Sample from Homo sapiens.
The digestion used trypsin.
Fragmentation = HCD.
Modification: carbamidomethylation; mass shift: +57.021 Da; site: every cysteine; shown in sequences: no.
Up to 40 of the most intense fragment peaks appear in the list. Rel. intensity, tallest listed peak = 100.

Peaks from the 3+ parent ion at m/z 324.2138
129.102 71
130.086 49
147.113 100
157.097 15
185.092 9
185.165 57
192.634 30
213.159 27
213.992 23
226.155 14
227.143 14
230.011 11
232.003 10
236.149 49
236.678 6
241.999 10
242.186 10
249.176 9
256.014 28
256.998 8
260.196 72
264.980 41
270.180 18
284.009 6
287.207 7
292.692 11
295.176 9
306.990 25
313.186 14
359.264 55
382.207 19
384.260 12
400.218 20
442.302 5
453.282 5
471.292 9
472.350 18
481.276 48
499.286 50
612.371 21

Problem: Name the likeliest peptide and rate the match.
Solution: SPKSVLVIK
Chance of being right: 0.99
Alternative assignments: none in contention

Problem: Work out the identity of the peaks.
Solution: {"y1-H2O": 129.102, "y1-NH3": 130.086, "y1": 147.113, "b3²⁺": 157.097, "b2": 185.092, "internal-VL-CO": 185.165, "internal-VL": 213.159, "internal-PK": 226.155, "y4²⁺": 236.678, "y2-H2O": 242.186, "y2": 260.196, "b3-H2O": 295.176, "b3": 313.186, "y3": 359.264, "b4-H2O": 382.207, "b4": 400.218, "y8²⁺": 442.302, "a5": 471.292, "y4": 472.350, "b5-H2O": 481.276, "b5": 499.286, "b6": 612.371}

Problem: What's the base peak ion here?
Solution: The identity of the m/z 147.113 peak is y1: the last residue (K), charge 1+.